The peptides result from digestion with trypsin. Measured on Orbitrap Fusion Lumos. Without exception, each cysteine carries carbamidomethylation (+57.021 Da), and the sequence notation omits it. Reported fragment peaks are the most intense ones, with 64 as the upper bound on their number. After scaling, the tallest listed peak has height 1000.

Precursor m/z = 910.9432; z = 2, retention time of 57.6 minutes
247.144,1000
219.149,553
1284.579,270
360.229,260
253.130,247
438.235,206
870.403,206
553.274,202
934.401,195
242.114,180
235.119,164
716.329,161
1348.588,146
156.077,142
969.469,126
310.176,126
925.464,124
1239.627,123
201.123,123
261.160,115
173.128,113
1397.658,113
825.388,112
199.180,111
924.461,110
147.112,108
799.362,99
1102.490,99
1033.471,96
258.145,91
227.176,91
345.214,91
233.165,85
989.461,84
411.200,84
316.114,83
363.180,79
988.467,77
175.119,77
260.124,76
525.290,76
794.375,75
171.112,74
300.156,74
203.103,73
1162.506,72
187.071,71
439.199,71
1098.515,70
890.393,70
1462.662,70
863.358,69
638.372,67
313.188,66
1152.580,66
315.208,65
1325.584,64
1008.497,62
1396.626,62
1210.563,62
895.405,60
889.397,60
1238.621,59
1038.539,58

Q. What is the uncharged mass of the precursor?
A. From (m/z − 1.00728) × 2 we get 1819.872 Da.

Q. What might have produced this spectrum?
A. VFLLGEEVAM[Oxidation]YDGAYK
ID confidence: 99%

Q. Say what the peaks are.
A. b2 247.144, a2 219.149, y12-CH4SO 1284.579, b3 360.229, y4 438.235, y8-CH4SO 870.403, y8 934.401, y6 716.329, y12 1348.588, y9-CH4SO 969.469, y2 310.176, y13-CH4SO 1397.658, y1 147.112, y7-CH4SO 799.362, y9 1033.471, internal GEE 316.114, internal LGE 300.156, y10 1162.506, y10-CH4SO 1098.515, y7 863.358

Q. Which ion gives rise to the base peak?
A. mz=247.144; ion=b2; description=the first 2 residues (VF), charge 1+

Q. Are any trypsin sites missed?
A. None.